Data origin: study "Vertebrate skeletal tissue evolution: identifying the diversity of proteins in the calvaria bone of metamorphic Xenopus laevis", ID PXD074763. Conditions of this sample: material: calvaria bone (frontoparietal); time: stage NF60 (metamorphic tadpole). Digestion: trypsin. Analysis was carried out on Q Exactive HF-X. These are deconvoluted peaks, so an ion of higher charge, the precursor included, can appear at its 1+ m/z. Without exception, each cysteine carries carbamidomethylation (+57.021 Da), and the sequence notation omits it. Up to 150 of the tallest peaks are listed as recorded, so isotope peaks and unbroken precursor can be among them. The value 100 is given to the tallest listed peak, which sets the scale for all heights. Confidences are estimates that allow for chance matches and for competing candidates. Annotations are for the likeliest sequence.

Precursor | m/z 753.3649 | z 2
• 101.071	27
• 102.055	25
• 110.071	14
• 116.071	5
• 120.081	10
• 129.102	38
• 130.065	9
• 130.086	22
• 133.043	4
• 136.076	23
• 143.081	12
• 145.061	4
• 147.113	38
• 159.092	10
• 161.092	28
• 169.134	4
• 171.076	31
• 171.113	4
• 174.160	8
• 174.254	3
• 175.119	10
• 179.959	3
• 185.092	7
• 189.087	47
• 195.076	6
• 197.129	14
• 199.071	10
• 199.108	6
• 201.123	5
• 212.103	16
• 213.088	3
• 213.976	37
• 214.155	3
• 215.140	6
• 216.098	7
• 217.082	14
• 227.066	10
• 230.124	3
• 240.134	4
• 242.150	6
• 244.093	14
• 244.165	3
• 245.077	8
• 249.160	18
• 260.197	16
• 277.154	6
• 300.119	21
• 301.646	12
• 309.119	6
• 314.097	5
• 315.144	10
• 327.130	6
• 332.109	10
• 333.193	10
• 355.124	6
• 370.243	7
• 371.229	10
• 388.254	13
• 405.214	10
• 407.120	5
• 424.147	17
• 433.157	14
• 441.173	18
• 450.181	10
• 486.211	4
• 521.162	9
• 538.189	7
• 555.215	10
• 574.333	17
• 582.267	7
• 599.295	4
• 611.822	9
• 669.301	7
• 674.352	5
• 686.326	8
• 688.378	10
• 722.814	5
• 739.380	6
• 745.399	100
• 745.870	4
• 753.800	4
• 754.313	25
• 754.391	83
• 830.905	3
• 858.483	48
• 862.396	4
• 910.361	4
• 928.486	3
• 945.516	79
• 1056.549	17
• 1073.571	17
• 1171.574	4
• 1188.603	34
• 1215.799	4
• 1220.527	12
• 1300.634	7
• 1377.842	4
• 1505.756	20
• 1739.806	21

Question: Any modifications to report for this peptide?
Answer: Nope.

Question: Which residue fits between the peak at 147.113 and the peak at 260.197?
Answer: The spacing comes out at 113.084. That corresponds to leucine or isoleucine (L/I), residue mass 113.084.

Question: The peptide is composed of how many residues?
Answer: The peptide is 13 residues long.

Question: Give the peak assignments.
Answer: 147.11 y1+ +K, 260.20 y2+ +I, 388.25 y3+ +Q, 574.33 y4+ +W, 688.38 y5+ +N, 745.40 y6+ +G, 858.48 y7+ +L, 945.52 y8+ +S, 1073.57 y9+ +Q, 1188.60 y10+ +D, 189.09 b2+ +TS, 433.16 b4+ +ED, 129.10 y1-H2O+, 130.09 y1-NH3+, 370.24 y3-H2O+, 371.23 y3-NH3+, 928.49 y8-NH3+, 1056.55 y9-NH3+, 1171.57 y10-NH3+, 171.08 b2-H2O+, 300.12 b3-H2O+, 161.09 a2+, 171.11 internal LG, 199.07 internal SE-H2O, 201.12 internal SL, 214.16 internal QI-CO, 216.10 internal QS, 217.08 internal SE, 227.07 internal ED-H2O, 242.15 internal QI, 244.09 internal DQ, 245.08 internal ED, 314.10 internal SED-H2O, 315.14 internal WQ, 332.11 internal SED, 486.21 internal GNWQ, 101.07 immonium Q, 102.06 immonium E, 159.09 immonium W

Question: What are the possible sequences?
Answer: TSEDQSLGNWQIK [very strong]

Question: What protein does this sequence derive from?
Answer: LOW QUALITY PROTEIN: lamin-A-like (LOC108700617, A0A8J1LLV3), residues 455 to 467.

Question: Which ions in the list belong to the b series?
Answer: b2 and b4.

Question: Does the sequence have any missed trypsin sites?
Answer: Zero missed sites.

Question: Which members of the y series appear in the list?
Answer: y1, y2, y3, y4, y5, y6, y7, y8, y9 and y10.